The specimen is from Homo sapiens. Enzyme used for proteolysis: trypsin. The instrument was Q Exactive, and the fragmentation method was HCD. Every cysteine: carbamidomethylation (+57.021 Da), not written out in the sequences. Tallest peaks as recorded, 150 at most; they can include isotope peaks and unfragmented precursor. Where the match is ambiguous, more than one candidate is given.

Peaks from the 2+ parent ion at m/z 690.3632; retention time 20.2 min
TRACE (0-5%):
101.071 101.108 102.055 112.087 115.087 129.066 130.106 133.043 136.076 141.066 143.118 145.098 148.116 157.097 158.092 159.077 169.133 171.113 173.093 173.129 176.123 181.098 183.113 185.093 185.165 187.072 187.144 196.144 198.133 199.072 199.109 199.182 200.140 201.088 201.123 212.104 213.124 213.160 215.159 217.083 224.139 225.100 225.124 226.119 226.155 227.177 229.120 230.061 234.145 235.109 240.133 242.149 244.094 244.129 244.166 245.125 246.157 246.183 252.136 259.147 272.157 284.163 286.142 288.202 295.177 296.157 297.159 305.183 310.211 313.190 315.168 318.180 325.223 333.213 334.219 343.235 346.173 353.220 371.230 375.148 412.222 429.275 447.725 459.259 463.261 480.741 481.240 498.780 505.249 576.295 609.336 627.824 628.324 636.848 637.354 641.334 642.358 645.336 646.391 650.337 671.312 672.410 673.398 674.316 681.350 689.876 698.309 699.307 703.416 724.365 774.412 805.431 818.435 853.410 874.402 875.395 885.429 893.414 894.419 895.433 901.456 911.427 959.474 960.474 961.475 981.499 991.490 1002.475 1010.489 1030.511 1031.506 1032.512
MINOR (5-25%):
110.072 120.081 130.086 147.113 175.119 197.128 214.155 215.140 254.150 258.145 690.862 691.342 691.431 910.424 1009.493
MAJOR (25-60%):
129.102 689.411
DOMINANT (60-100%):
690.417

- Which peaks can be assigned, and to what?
  m/z 147.11: y_1 +K
m/z 318.18: y_3 +GN
m/z 481.24: y_4 +Y
m/z 609.34: y_5 +K
m/z 724.37: y_6 +D
m/z 853.41: y_7 +E
m/z 910.42: y_8 +G
m/z 1009.49: y_9 +V
m/z 505.25: y_9++
m/z 157.10: b_2 +VG
m/z 258.15: b_3 +T
m/z 371.23: b_4 +L
m/z 130.09: y_1-NH3
m/z 244.13: y_2-NH3
m/z 991.49: y_9-H2O
m/z 240.13: b_3-H2O
m/z 353.22: b_4-H2O
m/z 129.10: a_2
m/z 343.24: a_4
m/z 681.35: precursor-H2O++
m/z 286.14: int(VGE)
m/z 101.11: K immonium
m/z 102.06: E immonium
m/z 136.08: Y immonium
m/z 130.11: a_2 isotope
m/z 148.12: y_1 isotope
m/z 259.15: b_3 isotope
m/z 911.43: y_8 isotope
m/z 1010.49: y_9 isotope

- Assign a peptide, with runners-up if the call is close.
  1) VGTLVGEDKYGNK - 99%

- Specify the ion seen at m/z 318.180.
  The peak at m/z 318.180 is assigned to y_3, which represents the last 3 residues (GNK), charge 1+.